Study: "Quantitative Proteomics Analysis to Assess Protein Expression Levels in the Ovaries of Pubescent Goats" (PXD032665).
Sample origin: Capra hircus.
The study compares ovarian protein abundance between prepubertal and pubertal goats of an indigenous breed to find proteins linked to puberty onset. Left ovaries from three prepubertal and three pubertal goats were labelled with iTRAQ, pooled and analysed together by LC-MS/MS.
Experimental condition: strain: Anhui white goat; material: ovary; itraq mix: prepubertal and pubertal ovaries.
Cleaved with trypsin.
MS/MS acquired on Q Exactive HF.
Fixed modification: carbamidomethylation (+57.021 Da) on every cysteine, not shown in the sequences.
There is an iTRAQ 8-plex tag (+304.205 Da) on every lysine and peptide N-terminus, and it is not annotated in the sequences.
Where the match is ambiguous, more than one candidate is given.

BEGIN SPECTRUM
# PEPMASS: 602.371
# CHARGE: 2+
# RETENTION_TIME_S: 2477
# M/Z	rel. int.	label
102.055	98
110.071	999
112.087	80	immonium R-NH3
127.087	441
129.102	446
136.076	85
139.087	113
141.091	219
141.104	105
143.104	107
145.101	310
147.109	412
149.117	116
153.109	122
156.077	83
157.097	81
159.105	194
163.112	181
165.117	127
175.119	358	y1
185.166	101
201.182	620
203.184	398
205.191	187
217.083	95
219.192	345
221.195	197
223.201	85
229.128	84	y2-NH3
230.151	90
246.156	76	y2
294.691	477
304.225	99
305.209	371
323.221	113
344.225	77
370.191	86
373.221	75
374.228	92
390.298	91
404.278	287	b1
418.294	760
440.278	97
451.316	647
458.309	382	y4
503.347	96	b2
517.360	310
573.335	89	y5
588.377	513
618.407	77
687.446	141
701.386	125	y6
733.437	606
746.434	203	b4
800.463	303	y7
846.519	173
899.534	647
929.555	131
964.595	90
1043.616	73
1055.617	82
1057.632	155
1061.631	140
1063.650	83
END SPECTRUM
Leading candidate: VVQDLVAR
Probability: 90%
Modifications: only the fixed ones; Calculated monoisotopic mass: 1202.7290 Da; Explained intensity: 14%; Bonds covered: 6 of 7; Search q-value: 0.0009